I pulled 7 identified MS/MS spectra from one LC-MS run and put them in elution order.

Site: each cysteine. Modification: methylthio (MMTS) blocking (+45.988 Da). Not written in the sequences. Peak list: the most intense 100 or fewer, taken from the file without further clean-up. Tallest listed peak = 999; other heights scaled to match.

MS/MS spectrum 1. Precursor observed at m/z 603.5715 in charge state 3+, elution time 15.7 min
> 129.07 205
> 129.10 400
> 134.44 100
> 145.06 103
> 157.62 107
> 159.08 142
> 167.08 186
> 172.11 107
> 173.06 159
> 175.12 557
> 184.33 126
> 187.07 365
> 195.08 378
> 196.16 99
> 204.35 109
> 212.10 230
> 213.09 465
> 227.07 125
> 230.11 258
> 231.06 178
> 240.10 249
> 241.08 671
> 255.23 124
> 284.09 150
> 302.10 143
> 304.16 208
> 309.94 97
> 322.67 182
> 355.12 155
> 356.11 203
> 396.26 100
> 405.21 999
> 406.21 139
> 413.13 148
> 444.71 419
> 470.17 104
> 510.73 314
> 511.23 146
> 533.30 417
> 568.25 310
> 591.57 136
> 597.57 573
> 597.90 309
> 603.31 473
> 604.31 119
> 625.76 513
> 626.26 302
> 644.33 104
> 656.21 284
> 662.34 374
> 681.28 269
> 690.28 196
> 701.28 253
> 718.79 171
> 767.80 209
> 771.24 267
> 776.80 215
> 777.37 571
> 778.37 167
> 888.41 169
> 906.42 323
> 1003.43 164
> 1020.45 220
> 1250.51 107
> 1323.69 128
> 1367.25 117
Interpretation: QEDGEDDNEDEKTER 0.99
Modifications: none
Theoretical neutral mass: 1807.6980 Da
Precursor error: -3.0 ppm
Observed mass: 1807.693 Da
Cleavage: one end was not made by the enzyme
Residues the ladder does not order: Q1-D3
Peak labels:
- y1 +R, 175.12
- y2 +E, 304.16
- y3 +T, 405.21
- y4 +K, 533.30
- y5 +E, 662.34
- y6 +D, 777.37
- y7 +E, 906.42
- y8 +N, 1020.45
- y8(2+), 510.73
- y9(2+) +D, 568.25
- y10 +D, 1250.51
- y10(2+), 625.76
- y11(2+) +E, 690.28
- y12(2+) +G, 718.79
- y5-18, 644.33
- y5-18(2+), 322.67
- y7-18, 888.41
- y7-18(2+), 444.71
- y8-17, 1003.43
- y11-18(2+), 681.28
- b2-18, 240.10
- b2-17, 241.08
- b3-18, 355.12
- b3-17, 356.11
- b4-17, 413.13
- b6-18, 656.21
- b7-18, 771.24
- a2, 230.11
- precursor-18(3+), 597.57
- int. DG-28, 145.06
- int. GE-28, 159.08
- int. DG, 173.06
- int. GE, 187.07
- int. DD, 231.06
- int. EDG-18, 284.09
- int. EDG, 302.10
- y3 iso1, 406.21
- y8(2+) iso1, 511.23
- precursor-18(3+) iso1, 597.90
- y10(2+) iso1, 626.26
- y6 iso1, 778.37

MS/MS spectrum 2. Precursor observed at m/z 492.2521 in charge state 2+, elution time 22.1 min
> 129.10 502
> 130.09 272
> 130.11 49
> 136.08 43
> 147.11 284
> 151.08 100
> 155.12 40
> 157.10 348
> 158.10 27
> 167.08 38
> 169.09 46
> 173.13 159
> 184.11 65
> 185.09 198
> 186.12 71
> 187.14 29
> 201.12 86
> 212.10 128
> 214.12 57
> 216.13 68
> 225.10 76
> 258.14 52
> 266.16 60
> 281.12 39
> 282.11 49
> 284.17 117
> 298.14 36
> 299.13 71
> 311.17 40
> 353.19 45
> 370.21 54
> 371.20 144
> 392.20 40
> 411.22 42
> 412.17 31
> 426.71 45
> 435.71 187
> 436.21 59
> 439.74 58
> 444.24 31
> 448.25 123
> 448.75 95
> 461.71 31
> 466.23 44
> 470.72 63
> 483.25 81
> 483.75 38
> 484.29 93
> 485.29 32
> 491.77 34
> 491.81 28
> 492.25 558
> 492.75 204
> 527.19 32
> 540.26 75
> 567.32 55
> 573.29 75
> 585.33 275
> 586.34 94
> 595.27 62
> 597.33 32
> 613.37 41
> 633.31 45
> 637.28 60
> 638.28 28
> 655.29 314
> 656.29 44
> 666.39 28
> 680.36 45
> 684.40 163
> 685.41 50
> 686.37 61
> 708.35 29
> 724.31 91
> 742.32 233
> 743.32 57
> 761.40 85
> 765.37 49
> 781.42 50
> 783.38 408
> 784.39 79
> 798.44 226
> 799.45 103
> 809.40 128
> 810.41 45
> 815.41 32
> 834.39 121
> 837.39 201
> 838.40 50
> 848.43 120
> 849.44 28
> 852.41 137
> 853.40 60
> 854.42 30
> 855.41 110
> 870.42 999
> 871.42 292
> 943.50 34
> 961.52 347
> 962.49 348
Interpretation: LSKDEIEK and a sodium ion in place of a proton (+21.982 Da), position not fixed by the fragments 0.90
Observed mass: 982.490 Da
Peak labels:
- y1 +K, 147.11
- y2 +E(+21.98), 298.14
- y3 +I, 411.22
- y4 +E, 540.26
- y5 +D, 655.29
- y6 +K, 783.38
- y6(2+), 392.20
- y7 +S, 870.42
- y7(2+), 435.71
- b2 +LS, 201.12
- b4 +KD, 444.24
- b5 +E, 573.29
- b6 +I, 686.37
- b7 +E(+21.98), 837.39
- y1-18, 129.10
- y1-17, 130.09
- y5-18, 637.28
- y6-18, 765.37
- y7-18, 852.41
- y7-18(2+), 426.71
- a2, 173.13
- a7, 809.40
- precursor-18(2+), 483.25
- precursor(2+), 492.25
- y1-18 iso1, 130.11
- y7(2+) iso1, 436.21
- precursor-18(2+) iso1, 483.75
- precursor(2+) iso1, 492.75
- y5-18 iso1, 638.28
- y5 iso1, 656.29
- y6 iso1, 784.39
- a7 iso1, 810.41
- b7 iso1, 838.40
- y7-18 iso1, 853.40
- y7 iso1, 871.42

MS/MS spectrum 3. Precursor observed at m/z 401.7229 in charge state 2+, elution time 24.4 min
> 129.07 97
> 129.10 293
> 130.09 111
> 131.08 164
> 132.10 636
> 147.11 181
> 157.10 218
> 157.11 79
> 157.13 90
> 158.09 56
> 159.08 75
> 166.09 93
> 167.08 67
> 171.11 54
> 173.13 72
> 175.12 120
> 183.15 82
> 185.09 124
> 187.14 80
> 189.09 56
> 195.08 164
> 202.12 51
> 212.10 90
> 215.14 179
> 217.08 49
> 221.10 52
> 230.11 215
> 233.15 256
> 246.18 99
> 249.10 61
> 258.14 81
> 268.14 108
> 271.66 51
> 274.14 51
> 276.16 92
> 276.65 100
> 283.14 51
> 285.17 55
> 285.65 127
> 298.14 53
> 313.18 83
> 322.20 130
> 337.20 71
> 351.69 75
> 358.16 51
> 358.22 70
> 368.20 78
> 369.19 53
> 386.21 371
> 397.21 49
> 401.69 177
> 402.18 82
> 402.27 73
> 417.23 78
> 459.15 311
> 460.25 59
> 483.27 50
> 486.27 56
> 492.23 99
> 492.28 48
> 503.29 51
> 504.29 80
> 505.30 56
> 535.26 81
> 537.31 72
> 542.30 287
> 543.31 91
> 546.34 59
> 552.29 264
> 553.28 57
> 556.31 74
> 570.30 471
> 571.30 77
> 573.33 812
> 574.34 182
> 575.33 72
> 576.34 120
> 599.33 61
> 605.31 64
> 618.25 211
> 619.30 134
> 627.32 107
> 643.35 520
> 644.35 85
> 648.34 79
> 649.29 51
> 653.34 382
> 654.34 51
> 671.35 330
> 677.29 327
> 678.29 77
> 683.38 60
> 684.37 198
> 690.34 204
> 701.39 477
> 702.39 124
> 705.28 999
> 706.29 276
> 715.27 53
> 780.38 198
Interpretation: TQRPSTL 0.99
Modifications: none
Theoretical neutral mass: 801.4345 Da
Precursor error: -4.0 ppm
Observed mass: 801.431 Da
Cleavage: one end was not made by the enzyme
Residues the ladder does not order: none
Peak labels:
- y1 +L, 132.10
- y2 +T, 233.15
- y4 +PS, 417.23
- y5 +R, 573.33
- y6 +Q, 701.39
- b2 +TQ, 230.11
- b3 +R, 386.21
- b4 +P, 483.27
- b5 +S, 570.30
- b5(2+), 285.65
- b6 +T, 671.35
- y2-18, 215.14
- y5-17, 556.31
- y6-18, 683.38
- y6-17, 684.37
- b2-18, 212.10
- b3-18, 368.20
- b3-17, 369.19
- b5-18, 552.29
- b5-18(2+), 276.65
- b6-18, 653.34
- a2, 202.12
- a3, 358.22
- a5, 542.30
- a6, 643.35
- a5 iso1, 543.31
- b5 iso1, 571.30
- y5 iso1, 574.34
- a6 iso1, 644.35
- b6-18 iso1, 654.34
- y6 iso1, 702.39

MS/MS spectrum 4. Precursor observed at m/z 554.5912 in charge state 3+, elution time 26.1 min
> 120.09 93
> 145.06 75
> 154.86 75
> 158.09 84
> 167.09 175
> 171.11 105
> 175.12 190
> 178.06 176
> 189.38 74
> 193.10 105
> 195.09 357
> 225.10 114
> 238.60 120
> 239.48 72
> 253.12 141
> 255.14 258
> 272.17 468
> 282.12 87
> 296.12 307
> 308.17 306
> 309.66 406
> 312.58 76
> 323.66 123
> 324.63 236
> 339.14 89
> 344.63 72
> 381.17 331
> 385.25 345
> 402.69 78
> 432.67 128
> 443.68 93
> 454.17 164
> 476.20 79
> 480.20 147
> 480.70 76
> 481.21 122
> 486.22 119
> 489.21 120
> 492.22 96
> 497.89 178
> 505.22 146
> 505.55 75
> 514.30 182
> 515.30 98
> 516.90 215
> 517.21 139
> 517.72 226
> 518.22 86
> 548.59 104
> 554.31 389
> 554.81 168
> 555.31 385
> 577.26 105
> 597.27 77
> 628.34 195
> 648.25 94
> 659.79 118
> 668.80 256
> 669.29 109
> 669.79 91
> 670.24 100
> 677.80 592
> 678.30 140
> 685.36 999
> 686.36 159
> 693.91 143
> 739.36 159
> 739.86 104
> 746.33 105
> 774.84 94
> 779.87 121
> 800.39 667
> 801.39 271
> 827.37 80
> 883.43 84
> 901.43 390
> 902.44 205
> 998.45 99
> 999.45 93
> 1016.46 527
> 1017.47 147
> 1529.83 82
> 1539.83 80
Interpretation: LGHSGGHDTDGNELPR 0.99
Modifications: none
Theoretical neutral mass: 1660.7554 Da
Precursor error: -2.2 ppm
Observed mass: 1660.752 Da
Cleavage: one end was not made by the enzyme
Residues the ladder does not order: S4-G6
Peak labels:
- y1 +R, 175.12
- y2 +P, 272.17
- y3 +L, 385.25
- y4 +E, 514.30
- y5 +N, 628.34
- y6 +G, 685.36
- y7 +D, 800.39
- y8 +T, 901.43
- y9 +D, 1016.46
- y10(2+) +H, 577.26
- y13(2+) +SGG, 677.80
- y14(2+) +H, 746.33
- y14(3+), 497.89
- y15(2+) +G, 774.84
- y15(3+), 516.90
- b2 +LG, 171.11
- b3 +H, 308.17
- b7(2+), 323.66
- b8(2+) +D, 381.17
- b10(2+) +TD, 489.21
- b11(2+) +G, 517.72
- y1-17, 158.09
- y2-17, 255.14
- y8-18, 883.43
- y9-18, 998.45
- y13-18(2+), 668.80
- b10-18(2+), 480.20
- precursor-18(3+), 548.59
- int. SG, 145.06
- int. GH-28, 167.09
- int. GH, 195.09
- int. HS, 225.10
- int. GHS, 282.12
- int. GHSG, 339.14
- b10-18(2+) iso1, 480.70
- y4 iso1, 515.30
- b11(2+) iso1, 518.22
- y13-18(2+) iso1, 669.29
- y13-18(2+) iso2, 669.79
- y13(2+) iso1, 678.30
- y6 iso1, 686.36
- y7 iso1, 801.39
- y8 iso1, 902.44
- y9 iso1, 1017.47

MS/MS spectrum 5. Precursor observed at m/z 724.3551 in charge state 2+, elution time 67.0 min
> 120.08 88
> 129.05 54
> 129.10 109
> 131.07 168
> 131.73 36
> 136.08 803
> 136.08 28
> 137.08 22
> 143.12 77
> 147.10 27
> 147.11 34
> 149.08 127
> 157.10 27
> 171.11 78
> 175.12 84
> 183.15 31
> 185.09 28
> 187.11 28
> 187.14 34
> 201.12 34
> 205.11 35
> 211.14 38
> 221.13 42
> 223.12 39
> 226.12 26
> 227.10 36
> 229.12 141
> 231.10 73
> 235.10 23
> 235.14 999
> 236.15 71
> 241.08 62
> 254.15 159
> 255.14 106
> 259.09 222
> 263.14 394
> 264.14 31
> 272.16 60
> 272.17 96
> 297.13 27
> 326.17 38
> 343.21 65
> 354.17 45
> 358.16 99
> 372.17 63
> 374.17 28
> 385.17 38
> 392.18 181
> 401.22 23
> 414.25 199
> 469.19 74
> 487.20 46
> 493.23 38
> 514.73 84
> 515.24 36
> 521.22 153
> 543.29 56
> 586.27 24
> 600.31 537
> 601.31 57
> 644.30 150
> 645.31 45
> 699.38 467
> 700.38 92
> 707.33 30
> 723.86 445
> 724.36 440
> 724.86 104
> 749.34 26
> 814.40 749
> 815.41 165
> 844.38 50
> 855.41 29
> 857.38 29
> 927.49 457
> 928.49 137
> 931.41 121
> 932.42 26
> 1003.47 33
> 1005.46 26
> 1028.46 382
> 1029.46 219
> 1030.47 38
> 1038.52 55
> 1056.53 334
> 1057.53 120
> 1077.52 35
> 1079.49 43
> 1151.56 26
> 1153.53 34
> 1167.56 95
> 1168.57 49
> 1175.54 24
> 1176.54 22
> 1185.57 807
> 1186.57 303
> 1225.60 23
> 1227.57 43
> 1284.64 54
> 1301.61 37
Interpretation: YVEEIDVGEAAPR 0.99
Modifications: none
Theoretical neutral mass: 1446.6991 Da
Precursor error: -2.4 ppm
Observed mass: 1446.696 Da
Cleavage: one end was not made by the enzyme
Residues the ladder does not order: none
Peak labels:
- y1 +R, 175.12
- y2 +P, 272.17
- y3 +A, 343.21
- y4 +A, 414.25
- y5 +E, 543.29
- y6 +G, 600.31
- y7 +V, 699.38
- y8 +D, 814.40
- y9 +I, 927.49
- y10 +E, 1056.53
- y11 +E, 1185.57
- y12 +V, 1284.64
- b2 +YV, 263.14
- b3 +E, 392.18
- b4 +E, 521.22
- b6 +ID, 749.34
- y2-17, 255.14
- y10-18, 1038.52
- y11-18, 1167.56
- b3-18, 374.17
- a2, 235.14
- a4, 493.23
- precursor(2+), 724.36
- int. VG-28, 129.10
- int. VG, 157.10
- int. VE-28, 201.12
- int. VE, 229.12
- int. EE-28, 231.10
- int. EE-18, 241.08
- int. EE, 259.09
- int. EEI-18, 354.17
- int. VEE, 358.16
- int. EEI, 372.17
- int. EEID, 487.20
- imm Y, 136.08
- imm Y iso1, 137.08
- a2 iso1, 236.15
- b2 iso1, 264.14
- y6 iso1, 601.31
- y7 iso1, 700.38
- precursor(2+) iso1, 724.86
- y8 iso1, 815.41
- y9 iso1, 928.49
- y10 iso1, 1057.53
- y11-18 iso1, 1168.57
- y11 iso1, 1186.57

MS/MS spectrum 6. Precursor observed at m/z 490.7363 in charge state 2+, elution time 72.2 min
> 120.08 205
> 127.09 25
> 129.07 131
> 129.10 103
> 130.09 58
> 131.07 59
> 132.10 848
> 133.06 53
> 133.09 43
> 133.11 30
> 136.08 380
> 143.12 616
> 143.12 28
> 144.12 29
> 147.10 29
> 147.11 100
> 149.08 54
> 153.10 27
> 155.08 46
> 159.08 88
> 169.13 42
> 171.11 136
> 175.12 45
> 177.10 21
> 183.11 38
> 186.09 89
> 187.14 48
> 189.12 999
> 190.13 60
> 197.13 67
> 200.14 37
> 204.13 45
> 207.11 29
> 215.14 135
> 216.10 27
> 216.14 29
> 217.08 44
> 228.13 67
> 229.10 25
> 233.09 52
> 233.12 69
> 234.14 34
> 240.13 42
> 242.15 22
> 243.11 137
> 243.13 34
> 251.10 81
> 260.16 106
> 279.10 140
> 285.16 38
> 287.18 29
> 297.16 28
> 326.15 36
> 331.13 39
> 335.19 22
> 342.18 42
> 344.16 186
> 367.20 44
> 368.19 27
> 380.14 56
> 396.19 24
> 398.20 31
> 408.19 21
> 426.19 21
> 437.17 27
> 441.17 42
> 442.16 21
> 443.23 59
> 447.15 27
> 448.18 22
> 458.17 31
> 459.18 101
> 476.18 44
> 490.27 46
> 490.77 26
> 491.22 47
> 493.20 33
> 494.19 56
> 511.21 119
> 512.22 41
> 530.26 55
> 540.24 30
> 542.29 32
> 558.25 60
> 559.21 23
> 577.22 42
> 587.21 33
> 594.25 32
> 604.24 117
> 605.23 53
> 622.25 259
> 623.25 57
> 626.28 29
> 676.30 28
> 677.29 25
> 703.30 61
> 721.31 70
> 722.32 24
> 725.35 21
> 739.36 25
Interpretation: YDTGGQVAGL 0.99
Modifications: none
Theoretical neutral mass: 979.4611 Da
Precursor error: -3.1 ppm
Observed mass: 979.458 Da
Cleavage: one end was not made by the enzyme
Residues the ladder does not order: Y1-D2
Peak labels:
- y1 +L, 132.10
- y2 +G, 189.12
- y3 +A, 260.16
- b2 +YD, 279.10
- b3 +T, 380.14
- b4 +G, 437.17
- b5 +G, 494.19
- b6 +Q, 622.25
- b7 +V, 721.31
- y2-18, 171.11
- y3-18, 242.15
- b5-18, 476.18
- b6-18, 604.24
- b6-17, 605.23
- b7-18, 703.30
- a2, 251.10
- a6, 594.25
- int. AG, 129.07
- int. TG, 159.08
- int. GQ, 186.09
- int. QV-28, 200.14
- int. TGG, 216.10
- int. DT, 217.08
- int. QV, 228.13
- int. GGQ, 243.11
- int. GQV, 285.16
- int. DTGG, 331.13
- int. GGQV, 342.18
- int. TGGQ, 344.16
- imm Y, 136.08
- y1 iso1, 133.11
- y2 iso1, 190.13
- b6 iso1, 623.25
- b7 iso1, 722.32

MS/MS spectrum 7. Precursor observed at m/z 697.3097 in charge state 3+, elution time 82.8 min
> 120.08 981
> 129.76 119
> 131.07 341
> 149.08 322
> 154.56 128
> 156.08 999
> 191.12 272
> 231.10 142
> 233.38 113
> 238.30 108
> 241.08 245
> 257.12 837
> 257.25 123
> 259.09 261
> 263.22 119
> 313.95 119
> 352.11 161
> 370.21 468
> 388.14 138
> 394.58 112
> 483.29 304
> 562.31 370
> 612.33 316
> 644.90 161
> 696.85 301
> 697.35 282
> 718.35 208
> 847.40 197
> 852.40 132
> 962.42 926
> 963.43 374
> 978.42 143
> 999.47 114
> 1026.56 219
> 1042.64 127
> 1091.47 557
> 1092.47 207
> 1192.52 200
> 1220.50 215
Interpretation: FALRDDEDEEEEEILTH 0.99
Modifications: none
Theoretical neutral mass: 2088.9124 Da
Precursor error: -2.4 ppm
Observed mass: 2088.907 Da
Cleavage: one end was not made by the enzyme
Residues the ladder does not order: F1-D6
Peak labels:
- y1 +H, 156.08
- y2 +T, 257.12
- y3 +L, 370.21
- y4 +I, 483.29
- y5 +E, 612.33
- y8 +EEE, 999.47
- b6, 718.35
- b7 +E, 847.40
- b8 +D, 962.42
- b9 +E, 1091.47
- b10 +E, 1220.50
- y7-18, 852.40
- a2, 191.12
- a10, 1192.52
- int. EE-28, 231.10
- int. EE-18, 241.08
- int. EE, 259.09
- int. EEE, 388.14
- imm F, 120.08
- b8 iso1, 963.43
- b9 iso1, 1092.47

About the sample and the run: The sample was prepared from Marchantia polymorpha. Proteolysis: trypsin. Fragment spectra were generated by HCD and measured on Orbitrap Exploris 480.